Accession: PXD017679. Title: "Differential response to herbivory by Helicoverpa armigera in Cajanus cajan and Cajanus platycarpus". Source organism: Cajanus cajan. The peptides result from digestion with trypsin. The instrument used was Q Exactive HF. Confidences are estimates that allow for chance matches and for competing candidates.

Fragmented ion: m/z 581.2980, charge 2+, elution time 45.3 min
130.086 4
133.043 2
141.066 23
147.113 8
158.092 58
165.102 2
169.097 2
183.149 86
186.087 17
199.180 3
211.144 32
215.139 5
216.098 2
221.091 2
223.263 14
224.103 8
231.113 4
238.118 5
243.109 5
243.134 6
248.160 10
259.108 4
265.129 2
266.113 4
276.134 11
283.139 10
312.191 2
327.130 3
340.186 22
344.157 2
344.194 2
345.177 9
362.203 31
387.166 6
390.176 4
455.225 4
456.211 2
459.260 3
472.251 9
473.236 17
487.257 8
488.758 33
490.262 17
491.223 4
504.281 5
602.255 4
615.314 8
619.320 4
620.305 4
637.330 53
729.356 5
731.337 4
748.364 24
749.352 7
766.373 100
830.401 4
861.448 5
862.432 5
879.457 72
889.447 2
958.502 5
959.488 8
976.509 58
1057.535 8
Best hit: NAPLEFQNTK (confidence 0.99)
PTMs: none
Precursor error: -1.0 ppm
Intensity explained: 87%
Bond coverage: 8 of 9
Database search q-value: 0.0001
Protein: Oxygen-evolving enhancer protein 1, chloroplastic (KK1_032942, A0A151RSK5)
Location: 150-159
Protein's organism: Cajanus cajan
Precursor neutral mass: 1160.581 Da
Annotation: 130.086 is y1-NH3, 147.113 is y1, 158.092 is a2, 169.097 is int(AP), 183.149 is int(PL-CO), 186.087 is b2, 211.144 is int(PL), 215.139 is int(LE-CO), 216.098 is int(NT), 243.109 is int(QN), 243.134 is int(LE), 248.160 is y2, 265.129 is b3-H2O, 266.113 is b3-NH3, 276.134 is int(FQ), 283.139 is b3, 340.186 is int(PLE), 344.157 is int(QNT), 344.194 is y3-H2O, 345.177 is y3-NH3, 362.203 is y3, 390.176 is int(FQN), 472.251 is y4-H2O, 473.236 is y4-NH3, 487.257 is int(PLEF), 488.758 is y8(2+), 490.262 is y4, 491.223 is int(FQNT), 615.314 is int(PLEFQ), 619.320 is y5-H2O, 620.305 is y5-NH3, 637.330 is y5, 729.356 is int(PLEFQN), 748.364 is y6-H2O, 749.352 is y6-NH3, 766.373 is y6, 861.448 is y7-H2O, 862.432 is y7-NH3, 879.457 is y7, 958.502 is y8-H2O, 959.488 is y8-NH3, 976.509 is y8